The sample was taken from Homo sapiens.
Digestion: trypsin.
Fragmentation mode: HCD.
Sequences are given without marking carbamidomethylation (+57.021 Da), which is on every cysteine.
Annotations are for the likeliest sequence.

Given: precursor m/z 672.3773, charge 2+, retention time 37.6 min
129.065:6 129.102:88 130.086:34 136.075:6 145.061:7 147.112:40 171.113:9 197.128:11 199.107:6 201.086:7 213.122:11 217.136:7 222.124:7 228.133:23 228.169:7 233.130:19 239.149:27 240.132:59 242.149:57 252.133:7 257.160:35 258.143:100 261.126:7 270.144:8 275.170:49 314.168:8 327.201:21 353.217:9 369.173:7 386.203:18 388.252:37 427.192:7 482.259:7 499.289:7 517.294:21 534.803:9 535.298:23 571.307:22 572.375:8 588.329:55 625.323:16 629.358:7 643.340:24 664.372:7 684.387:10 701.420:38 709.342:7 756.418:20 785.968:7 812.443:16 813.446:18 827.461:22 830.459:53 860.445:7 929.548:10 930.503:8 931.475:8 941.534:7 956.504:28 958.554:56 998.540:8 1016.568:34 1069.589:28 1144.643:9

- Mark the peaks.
  147.112 → y1
275.170 → y2
388.252 → y3
517.294 → y4
588.329 → y5
701.420 → y6
830.459 → y7
958.554 → y8
145.061 → b2
258.143 → b3
386.203 → b4
643.340 → b6
756.418 → b7
827.461 → b8
956.504 → b9
1069.589 → b10
535.298 → b10 2+
129.102 → y1-H2O
130.086 → y1-NH3
257.160 → y2-H2O
499.289 → y4-H2O
571.307 → y5-NH3
684.387 → y6-NH3
812.443 → y7-H2O
941.534 → y8-NH3
534.803 → y9-H2O 2+
240.132 → b3-H2O
369.173 → b4-NH3
625.323 → b6-H2O
171.113 → GL internal
201.086 → AE internal
242.149 → LQ internal
314.168 → EIA internal

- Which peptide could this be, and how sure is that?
  SGLQKEIAELQK 99%

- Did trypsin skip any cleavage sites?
  Cleavage was missed after K5, for a total of 1.

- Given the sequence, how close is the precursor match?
  With a calculated m/z of 672.3801, the error comes to -4.2 ppm.